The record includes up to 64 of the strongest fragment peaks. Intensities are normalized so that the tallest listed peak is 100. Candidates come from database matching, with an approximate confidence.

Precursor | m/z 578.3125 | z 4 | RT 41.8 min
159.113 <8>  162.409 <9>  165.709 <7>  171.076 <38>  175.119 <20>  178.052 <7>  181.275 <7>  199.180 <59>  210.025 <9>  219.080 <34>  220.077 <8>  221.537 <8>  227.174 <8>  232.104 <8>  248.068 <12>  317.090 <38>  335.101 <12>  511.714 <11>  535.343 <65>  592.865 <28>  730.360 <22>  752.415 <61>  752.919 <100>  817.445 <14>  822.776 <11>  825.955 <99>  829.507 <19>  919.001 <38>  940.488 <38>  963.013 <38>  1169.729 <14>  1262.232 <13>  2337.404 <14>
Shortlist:
1. IIC(cam)SSVFGFDDKLTVRPSLR, probability 90%
Modifications: carbamidomethylation on C3
Molecular formula: C103H168N28O30S
Monoisotopic mass: 2309.2202 Da
Intensity explained: 64%
Neutral mass: 2309.221 Da
Order taken from the database: C3-S4, S5-V6, G8-D10, K12-L19
Peak annotations: 752.919 [y13²⁺ M+1] | 825.955 [y14²⁺] | 535.343 [y9²⁺] | 752.415 [y13²⁺] | 199.180 [a2] | 919.001 [y16²⁺] | 317.090 [int(C(cam)SS-H2O)] | 592.865 [y10²⁺] | 175.119 [y1] | 817.445 [y14-NH3²⁺] | 248.068 [int(C(cam)S)] | 335.101 [int(C(cam)SS)] | 220.077 [int(C(cam)S-CO)] | 227.174 [b2]

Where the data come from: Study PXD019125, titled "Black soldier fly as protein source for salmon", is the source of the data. Sampled organism(s): Salmo salar. Skin mucus soluble protein (20 µg in PBS, pH 8 with ammonium bicarbonate) digested with trypsin overnight; nanoLC (Ultimate 3000) coupled to Q Exactive LC-MS/MS; MaxQuant label-free (MaxLFQ) quantification against salmon proteome. Sample conditions: material: skin mucus; time: 7 weeks of feeding. Protease: trypsin. Which instrument and fragmentation? Q Exactive and HCD.